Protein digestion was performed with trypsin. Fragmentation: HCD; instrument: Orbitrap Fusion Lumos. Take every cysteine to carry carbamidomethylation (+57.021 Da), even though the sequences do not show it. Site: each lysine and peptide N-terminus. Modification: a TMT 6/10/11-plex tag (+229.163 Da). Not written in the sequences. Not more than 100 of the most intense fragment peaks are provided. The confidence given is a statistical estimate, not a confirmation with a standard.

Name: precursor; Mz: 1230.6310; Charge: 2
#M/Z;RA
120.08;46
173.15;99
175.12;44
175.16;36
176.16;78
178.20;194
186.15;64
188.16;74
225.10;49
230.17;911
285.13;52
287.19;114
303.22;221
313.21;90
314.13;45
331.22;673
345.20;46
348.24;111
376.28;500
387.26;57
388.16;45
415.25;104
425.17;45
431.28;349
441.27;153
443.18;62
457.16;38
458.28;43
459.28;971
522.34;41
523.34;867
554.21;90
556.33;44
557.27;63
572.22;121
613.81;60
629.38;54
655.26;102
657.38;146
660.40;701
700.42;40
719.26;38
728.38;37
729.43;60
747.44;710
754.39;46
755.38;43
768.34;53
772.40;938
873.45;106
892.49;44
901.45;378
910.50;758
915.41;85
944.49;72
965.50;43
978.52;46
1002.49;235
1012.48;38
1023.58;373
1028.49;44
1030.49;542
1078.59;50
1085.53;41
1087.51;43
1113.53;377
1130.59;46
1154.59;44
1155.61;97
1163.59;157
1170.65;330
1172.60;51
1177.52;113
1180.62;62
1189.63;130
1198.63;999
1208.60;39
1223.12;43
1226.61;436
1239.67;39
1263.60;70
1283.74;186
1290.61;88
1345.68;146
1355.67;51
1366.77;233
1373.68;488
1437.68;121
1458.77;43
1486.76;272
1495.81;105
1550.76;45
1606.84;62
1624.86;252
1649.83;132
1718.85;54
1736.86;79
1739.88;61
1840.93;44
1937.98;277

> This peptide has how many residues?
Its length is 16 residues.

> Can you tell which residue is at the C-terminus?
Lysine, written K.

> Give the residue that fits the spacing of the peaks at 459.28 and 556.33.
The gap is 97.05, which matches proline (P), residue mass 97.05.

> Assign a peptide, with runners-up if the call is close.
TQPTDEEM[+15.9949]LFIYSHFK
Conf.: very high
Runners-up: none

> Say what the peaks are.
120.08 -> F immonium | 225.10 -> int SH | 230.17 -> whole tag | 285.13 -> int HF | 303.22 -> a1 | 314.13 -> int PTD | 331.22 -> b1 | 376.28 -> y1 | 388.16 -> int YSH | 431.28 -> a2 | 441.27 -> b2-H2O | 443.18 -> int PTDE | 459.28 -> b2 | 523.34 -> y2 | 556.33 -> b3 | 572.22 -> int PTDEE | 629.38 -> a4 | 657.38 -> b4 | 660.40 -> y3 | 719.26 -> int PTDEEM[+15.9949] | 729.43 -> y4-H2O | 747.44 -> y4 | 754.39 -> b5-H2O | 755.38 -> b5-NH3 | 772.40 -> b5 | 873.45 -> a6 | 892.49 -> y5-H2O | 901.45 -> b6 | 910.50 -> y5 | 1002.49 -> a7 | 1012.48 -> b7-H2O | 1023.58 -> y6 | 1030.49 -> b7 | 1113.53 -> b8-CH4SO | 1170.65 -> y7 | 1177.52 -> b8 | 1198.63 -> precursor-CH4SO++ | 1226.61 -> b9-CH4SO | 1283.74 -> y8 | 1290.61 -> b9 | 1366.77 -> y9-CH4SO | 1373.68 -> b10-CH4SO | 1437.68 -> b10 | 1486.76 -> b11-CH4SO | 1495.81 -> y10-CH4SO | 1550.76 -> b11 | 1624.86 -> y11-CH4SO | 1649.83 -> b12-CH4SO | 1736.86 -> b13-CH4SO | 1739.88 -> y12-CH4SO | 1840.93 -> y13-CH4SO | 1937.98 -> y14-CH4SO